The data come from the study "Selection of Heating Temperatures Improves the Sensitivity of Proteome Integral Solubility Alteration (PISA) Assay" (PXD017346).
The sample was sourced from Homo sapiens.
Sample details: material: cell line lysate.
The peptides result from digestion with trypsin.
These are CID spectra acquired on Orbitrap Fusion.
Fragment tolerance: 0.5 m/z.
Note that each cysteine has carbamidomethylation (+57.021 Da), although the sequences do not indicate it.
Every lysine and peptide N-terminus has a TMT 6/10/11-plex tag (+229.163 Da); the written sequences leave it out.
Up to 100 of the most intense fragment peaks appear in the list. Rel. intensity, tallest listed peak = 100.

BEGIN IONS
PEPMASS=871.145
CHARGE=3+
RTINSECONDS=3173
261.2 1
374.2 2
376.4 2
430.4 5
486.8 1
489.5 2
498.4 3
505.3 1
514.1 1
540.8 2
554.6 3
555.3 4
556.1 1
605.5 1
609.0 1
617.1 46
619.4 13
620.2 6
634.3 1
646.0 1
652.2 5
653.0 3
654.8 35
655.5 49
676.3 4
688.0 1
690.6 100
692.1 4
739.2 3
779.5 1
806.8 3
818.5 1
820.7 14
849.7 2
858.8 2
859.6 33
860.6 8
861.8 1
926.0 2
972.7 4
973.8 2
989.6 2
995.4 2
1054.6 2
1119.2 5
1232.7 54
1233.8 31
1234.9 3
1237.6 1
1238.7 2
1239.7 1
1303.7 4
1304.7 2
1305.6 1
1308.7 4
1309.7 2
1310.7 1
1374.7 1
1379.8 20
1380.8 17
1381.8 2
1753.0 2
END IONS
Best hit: WHLLSELEAAPYLPQEEK (prob. 99%)
Chemical formula: C116[13C]8H189N25[15N]2O34 | Calculated monoisotopic mass: 2610.4099 Da | Intensity explained: 76% | Cleavages seen: 9 of 17 | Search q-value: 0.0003 | Source protein: General transcription factor 3C polypeptide 2 (GTF3C2, Q8WUA4) | Stretches of unproven order: W1-L4, S5-E6, L7-E8, P14-E17
Fragment matches: 376.4 = y1+; 430.4 = y5++; 498.4 = b6++; 617.1 = y8++; 619.4 = b8++; 654.8 = b9++; 690.6 = b10++; 739.2 = b11++; 779.5 = b4+; 820.7 = b12++; 859.6 = y5+; 860.6 = y5+ M+1; 972.7 = y6+; 1232.7 = y8+; 1233.8 = y8+ M+1; 1303.7 = y9+; 1304.7 = y9+ M+1; 1308.7 = b9+; 1309.7 = b9+ M+1; 1379.8 = b10+; 1380.8 = b10+ M+1; 1753.0 = b13+